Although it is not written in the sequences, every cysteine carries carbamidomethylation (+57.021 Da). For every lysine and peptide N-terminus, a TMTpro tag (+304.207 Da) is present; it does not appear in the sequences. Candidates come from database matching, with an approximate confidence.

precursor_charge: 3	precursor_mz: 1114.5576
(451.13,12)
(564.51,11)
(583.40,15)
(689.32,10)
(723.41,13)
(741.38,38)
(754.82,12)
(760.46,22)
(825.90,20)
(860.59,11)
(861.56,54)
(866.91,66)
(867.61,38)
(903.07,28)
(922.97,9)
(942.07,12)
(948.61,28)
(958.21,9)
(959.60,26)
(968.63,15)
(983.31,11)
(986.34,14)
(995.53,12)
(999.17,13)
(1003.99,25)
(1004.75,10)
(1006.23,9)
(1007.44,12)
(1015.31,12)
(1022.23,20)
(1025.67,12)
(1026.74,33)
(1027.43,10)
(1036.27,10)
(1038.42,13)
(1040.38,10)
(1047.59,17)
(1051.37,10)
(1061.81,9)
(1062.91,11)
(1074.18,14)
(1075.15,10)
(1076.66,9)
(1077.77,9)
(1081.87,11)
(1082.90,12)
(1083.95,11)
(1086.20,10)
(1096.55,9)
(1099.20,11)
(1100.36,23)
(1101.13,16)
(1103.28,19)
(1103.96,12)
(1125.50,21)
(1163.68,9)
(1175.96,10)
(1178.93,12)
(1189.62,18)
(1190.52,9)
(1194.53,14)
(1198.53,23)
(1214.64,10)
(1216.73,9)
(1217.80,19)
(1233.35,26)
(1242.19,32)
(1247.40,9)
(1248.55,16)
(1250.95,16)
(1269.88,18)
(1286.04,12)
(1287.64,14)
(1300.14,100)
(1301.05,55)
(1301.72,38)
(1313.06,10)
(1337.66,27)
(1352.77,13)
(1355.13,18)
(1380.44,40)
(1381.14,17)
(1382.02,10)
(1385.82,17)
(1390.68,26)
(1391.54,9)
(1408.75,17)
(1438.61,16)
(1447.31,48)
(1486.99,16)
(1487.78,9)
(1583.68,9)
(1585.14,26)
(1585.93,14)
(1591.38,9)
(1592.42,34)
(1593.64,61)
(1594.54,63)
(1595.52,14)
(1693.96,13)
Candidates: {"YDSAPATDGSGTALGWTVAW[+31.9898]KNNYR": "speculative, 30%"}
What each peak is: y6 = 1216.73 | y7 = 1287.64 | y13++ = 958.21 | y23++ = 1380.44 | b2 = 583.40 | b4 = 741.38 | b8 = 1125.50 | b4-H2O = 723.41

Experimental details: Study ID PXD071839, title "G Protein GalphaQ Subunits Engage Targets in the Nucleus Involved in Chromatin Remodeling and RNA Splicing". Sampled organism(s): Homo sapiens. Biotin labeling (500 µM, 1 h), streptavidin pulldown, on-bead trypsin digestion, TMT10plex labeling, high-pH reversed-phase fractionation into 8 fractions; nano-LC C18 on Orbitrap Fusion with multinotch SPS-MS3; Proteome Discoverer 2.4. Recorded for this sample: strain: HEK293A; material: cells; extract: streptavidin pulldown of biotinylated proteins; multiplexed conditions: Galphaq(Q209L)-TurboID, Galphaq(wild type)-TurboID, TurboID-CaaX control. Enzyme: trypsin. Measured on Orbitrap Fusion (CID). Expect fragment mass errors of up to 0.5 m/z.